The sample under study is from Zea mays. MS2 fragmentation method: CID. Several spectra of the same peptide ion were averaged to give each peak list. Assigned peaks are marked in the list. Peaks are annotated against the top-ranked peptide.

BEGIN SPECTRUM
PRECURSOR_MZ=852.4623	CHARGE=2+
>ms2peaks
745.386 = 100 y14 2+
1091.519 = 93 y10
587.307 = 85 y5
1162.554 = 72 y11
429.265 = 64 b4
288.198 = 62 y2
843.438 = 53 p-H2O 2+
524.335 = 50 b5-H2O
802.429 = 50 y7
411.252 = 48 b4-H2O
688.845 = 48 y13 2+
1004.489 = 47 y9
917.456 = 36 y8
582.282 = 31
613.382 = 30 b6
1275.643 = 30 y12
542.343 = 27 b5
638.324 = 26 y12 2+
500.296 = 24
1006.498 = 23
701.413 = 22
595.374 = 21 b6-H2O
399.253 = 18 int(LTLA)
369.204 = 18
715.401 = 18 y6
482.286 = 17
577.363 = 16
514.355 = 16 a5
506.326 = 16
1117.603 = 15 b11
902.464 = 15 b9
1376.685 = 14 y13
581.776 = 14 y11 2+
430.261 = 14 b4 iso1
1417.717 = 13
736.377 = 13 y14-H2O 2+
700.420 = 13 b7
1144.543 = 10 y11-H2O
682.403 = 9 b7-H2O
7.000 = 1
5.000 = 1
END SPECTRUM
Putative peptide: TILTLASSDSKPSDLR
Probability correct: 99%
Lower-ranked matches: -
Calculated monoisotopic mass: 1702.9101 Da
Bond coverage: 11 of 15
Order taken from the database: T1-I2, P12-D14, L15-R16